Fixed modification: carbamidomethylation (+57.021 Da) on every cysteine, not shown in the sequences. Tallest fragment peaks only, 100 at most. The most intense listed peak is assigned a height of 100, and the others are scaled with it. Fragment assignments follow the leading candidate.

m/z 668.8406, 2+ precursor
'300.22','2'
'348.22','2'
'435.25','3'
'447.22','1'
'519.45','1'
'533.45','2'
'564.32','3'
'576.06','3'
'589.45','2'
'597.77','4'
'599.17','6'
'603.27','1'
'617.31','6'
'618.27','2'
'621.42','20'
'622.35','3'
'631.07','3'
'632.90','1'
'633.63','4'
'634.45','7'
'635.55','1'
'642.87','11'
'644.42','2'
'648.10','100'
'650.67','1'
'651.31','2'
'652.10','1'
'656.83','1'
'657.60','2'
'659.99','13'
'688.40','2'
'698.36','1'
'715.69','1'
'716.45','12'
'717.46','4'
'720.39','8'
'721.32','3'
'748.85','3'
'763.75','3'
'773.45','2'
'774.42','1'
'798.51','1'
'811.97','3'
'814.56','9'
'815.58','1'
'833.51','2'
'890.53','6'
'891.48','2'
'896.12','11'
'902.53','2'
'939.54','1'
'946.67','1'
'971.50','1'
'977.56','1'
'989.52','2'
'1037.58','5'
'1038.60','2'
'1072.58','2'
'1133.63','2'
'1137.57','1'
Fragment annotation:
y5+ 435.25
y6+ 564.32
y7+ 621.42
y8+ 720.39
y10+ 890.53
y11+ 1037.58
y12++ 576.06
b6+ 617.31
b7+ 716.45
b8+ 773.45
b9+ 902.53
parent-H2O++ 659.99
b6+ isotope 618.27
y7+ isotope 622.35
b7+ isotope 717.46
y8+ isotope 721.32
b8+ isotope 774.42
y10+ isotope 891.48
y11+ isotope 1038.60
ID: GEIFGLVGESGSGK
Probability: 99%
Modified residues: none | Monoisotopic mass: 1335.6670 Da | Mass error: -0.3 ppm | Intensity explained: 33% | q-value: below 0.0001 | Measured neutral mass: 1335.667 Da

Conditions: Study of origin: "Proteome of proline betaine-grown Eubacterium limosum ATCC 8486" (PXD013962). The origin of the sample is Eubacterium limosum. Sample conditions: strain: ATCC 8486; material: cells; medium: defined medium with 50 mM proline betaine; treatment: growth substrate proline betaine. The peptides come from proteins digested with trypsin. For these measurements the instrument was Orbitrap Fusion. Expect fragment mass errors of up to 0.5 m/z.